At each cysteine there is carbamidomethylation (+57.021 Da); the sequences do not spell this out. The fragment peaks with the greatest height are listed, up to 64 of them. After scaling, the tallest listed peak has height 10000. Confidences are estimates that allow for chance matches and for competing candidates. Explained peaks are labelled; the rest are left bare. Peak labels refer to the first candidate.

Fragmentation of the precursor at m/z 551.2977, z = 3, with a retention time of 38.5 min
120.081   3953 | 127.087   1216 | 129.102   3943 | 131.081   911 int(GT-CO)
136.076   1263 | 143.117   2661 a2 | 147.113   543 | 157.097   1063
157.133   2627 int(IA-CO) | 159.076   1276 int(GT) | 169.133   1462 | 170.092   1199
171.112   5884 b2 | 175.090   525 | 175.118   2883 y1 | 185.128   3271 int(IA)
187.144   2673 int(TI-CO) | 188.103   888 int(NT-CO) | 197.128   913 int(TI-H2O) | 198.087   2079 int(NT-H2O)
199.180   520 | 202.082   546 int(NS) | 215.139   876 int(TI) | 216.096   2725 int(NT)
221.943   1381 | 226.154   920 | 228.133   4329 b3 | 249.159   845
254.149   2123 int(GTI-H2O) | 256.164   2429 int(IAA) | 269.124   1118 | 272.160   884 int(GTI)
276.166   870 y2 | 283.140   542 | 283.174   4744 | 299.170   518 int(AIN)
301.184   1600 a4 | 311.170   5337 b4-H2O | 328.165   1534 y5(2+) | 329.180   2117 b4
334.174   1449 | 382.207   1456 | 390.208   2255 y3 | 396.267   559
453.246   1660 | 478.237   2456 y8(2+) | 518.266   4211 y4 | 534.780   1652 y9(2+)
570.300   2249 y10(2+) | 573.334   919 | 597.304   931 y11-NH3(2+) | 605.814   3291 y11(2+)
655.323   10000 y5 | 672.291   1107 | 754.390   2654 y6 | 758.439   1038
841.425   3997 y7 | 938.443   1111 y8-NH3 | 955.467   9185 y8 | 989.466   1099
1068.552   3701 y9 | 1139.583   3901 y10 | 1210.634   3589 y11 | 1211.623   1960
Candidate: LGGTIAAINSVHQNTR [99%]
Mods: none; Explained intensity: 75%; Backbone bonds with an ion: 14 of 15; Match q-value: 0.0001; From protein: Glycosyltransferase 8 domain-containing protein 1 (Glt8d1, Q6NSU3); Protein positions: 77-92; Protein's organism: Mus musculus; Residues the ladder does not order: L1-G2

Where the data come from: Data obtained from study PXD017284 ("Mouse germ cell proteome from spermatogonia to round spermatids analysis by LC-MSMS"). The specimen is from Mus musculus. Recorded for this sample: material: male germ cells; fraction: fraction 5. Proteins were proteolysed with trypsin. Instrument = Q Exactive HF; fragmentation = HCD.